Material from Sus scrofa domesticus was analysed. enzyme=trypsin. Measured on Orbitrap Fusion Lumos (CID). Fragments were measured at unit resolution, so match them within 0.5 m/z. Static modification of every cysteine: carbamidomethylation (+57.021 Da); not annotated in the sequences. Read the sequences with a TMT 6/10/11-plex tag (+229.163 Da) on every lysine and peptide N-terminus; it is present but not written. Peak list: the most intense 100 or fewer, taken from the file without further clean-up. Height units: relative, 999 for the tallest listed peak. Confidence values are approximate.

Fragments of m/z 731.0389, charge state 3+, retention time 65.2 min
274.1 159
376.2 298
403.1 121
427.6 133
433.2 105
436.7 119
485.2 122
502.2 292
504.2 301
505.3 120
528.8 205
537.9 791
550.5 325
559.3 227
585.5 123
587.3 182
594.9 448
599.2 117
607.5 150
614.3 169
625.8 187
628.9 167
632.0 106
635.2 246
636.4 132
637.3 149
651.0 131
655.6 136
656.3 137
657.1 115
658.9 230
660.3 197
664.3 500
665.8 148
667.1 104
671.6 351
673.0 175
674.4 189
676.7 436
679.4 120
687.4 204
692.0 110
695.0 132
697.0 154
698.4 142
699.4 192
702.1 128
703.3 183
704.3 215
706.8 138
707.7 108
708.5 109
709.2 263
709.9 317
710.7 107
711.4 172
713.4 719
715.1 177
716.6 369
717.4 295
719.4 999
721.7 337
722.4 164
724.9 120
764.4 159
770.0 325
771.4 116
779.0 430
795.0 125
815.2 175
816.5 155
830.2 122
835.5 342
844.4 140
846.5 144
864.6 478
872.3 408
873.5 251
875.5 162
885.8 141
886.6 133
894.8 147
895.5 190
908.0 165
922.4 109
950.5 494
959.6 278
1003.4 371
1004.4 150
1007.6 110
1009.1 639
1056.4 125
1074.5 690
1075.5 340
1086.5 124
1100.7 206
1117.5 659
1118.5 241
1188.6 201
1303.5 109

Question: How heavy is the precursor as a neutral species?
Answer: The calculation (m/z − 1.00728) × 3 returns 2190.095 Da.

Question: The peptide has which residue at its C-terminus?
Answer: Arginine, i.e. R.

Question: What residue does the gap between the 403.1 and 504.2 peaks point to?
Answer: Here the gap is 101.1, a match for threonine (T) with its residue mass of 101.0.

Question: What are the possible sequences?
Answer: {"ALAENSGMNPIQTMTEVR": 0.99}

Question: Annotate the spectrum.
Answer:
274.1 y2
403.1 y3
485.2 b3
504.2 y4
505.3 y4+i
537.9 y9^2
559.3 b9^2
594.9 y10^2
614.3 b4
635.2 y5
636.4 y5+i
660.3 y11^2
664.3 b11^2
719.4 b12-18^2
770.0 b13-18^2
779.0 b13^2
835.5 b14-18^2
844.4 b14^2 or a7
872.3 b7
873.5 b7+i
894.8 b15^2
950.5 b16-18^2
959.6 b16^2
1003.4 b8
1004.4 b8+i
1009.1 b17^2
1074.5 y9
1075.5 y9+i
1117.5 b9
1118.5 b9+i
1188.6 y10

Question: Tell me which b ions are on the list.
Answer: b3, b4, b7, b8, b9, b11, b13, b15, b16 and b17.

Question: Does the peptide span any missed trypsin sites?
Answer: Missed sites: 0.

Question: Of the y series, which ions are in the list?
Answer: y2, y3, y4, y5, y9, y10 and y11.